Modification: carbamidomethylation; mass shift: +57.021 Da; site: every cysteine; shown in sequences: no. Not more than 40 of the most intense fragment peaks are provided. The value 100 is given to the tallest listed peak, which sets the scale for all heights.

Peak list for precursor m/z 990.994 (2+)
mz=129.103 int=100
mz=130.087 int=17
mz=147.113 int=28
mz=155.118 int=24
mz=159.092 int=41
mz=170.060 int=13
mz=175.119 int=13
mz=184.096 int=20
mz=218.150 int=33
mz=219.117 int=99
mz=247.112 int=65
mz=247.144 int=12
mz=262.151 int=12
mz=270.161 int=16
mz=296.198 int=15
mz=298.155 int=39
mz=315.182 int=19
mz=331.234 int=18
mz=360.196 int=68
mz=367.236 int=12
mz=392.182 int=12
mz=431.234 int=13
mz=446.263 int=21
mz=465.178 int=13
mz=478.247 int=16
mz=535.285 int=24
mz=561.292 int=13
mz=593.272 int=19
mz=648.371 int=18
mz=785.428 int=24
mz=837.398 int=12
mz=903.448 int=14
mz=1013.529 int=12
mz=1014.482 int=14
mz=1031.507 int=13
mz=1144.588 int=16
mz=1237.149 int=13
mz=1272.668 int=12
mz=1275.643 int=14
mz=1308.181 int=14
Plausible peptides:
  KWYDLMIQNK(succ)DDLAK - 99%
Modified residues: succinylation on K10
Order taken from the database: K1-W2, L5-M6, N9-K10
Annotated peaks: 147.113 -> y1 +K, 218.150 -> y2 +A, 331.234 -> y3 +L, 446.263 -> y4 +D, 561.292 -> y5 +D, 903.448 -> y7 +NK(succ), 1031.507 -> y8 +Q, 1144.588 -> y9 +I, 315.182 -> b2 +KW, 478.247 -> b3 +Y, 593.272 -> b4 +D, 837.398 -> b6 +LM, 129.103 -> y1-H2O, 130.087 -> y1-NH3, 1014.482 -> y8-NH3, 298.155 -> b2-NH3, 392.182 -> int YDL, 465.178 -> int WYD, 159.092 -> imm(W)

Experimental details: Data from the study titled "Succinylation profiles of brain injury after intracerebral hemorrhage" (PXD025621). This one is from Mus musculus. The study asks how lysine succinylation of brain proteins changes after intracerebral hemorrhage in mice. Hemorrhage was induced by collagenase injection into the left striatum, with saline-injected sham controls. Brain tissue was taken 3 days later for label-free quantitative succinylproteomics, with three biological replicates per group. Brain tissue lysed in urea buffer with nicotinamide and trichostatin A, trypsin-digested, succinyllysine peptides enriched with antibody beads, C18 ZipTip desalting; EASY-nLC 1200 reverse-phase gradient, Q Exactive HF(-X) data-dependent HCD, label-free quantification. Recorded for this sample: strain: C57BL/6; material: brain tissue; treatment: sham (saline injection); time: 3 days after surgery; extract: succinyllysine-enriched peptides. The enzyme used for digestion was trypsin. Fragment spectra were generated by HCD and measured on Q Exactive HF.